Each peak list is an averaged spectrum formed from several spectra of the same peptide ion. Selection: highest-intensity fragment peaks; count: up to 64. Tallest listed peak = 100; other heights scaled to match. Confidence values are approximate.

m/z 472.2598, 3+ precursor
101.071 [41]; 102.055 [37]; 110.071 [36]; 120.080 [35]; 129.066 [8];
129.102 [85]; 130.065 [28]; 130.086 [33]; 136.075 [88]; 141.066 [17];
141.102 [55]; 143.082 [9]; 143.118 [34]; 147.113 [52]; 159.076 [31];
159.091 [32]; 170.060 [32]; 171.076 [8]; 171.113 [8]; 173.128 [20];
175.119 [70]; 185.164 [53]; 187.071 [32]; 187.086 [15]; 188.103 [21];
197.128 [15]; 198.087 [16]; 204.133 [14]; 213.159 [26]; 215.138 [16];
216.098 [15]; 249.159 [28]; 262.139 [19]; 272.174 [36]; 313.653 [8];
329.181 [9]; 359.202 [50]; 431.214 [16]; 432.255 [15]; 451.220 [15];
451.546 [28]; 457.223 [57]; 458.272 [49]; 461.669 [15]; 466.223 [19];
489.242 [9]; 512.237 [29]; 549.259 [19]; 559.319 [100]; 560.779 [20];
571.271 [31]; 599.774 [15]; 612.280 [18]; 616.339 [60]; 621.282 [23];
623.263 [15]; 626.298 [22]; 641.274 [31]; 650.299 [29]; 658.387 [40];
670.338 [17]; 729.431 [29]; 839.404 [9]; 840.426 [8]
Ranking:
  VLASNGSQVTVSPR - 99%
Modified residues: none
Formula: C59H103N19O21
Theoretical neutral mass: 1413.7576 Da
Intensity explained: 25%
Bond coverage: 7 of 13
Protein: Outer membrane lipoprotein SlyB (slyB, P0A905)
Residues: 142-155
Protein's organism: Escherichia coli
Residues whose order the peaks leave open: V1-L2, A3-Q8
Interpreted peaks: 101.071 (Imm-Q) | 175.119 (y1) | 185.164 (a2) | 213.159 (b2) | 272.174 (y2) | 329.181 (int QVT) | 359.202 (y3) | 458.272 (y4) | 559.319 (y5) | 658.387 (y6)

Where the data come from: This sample is of Escherichia coli origin. Fragmentation method: HCD.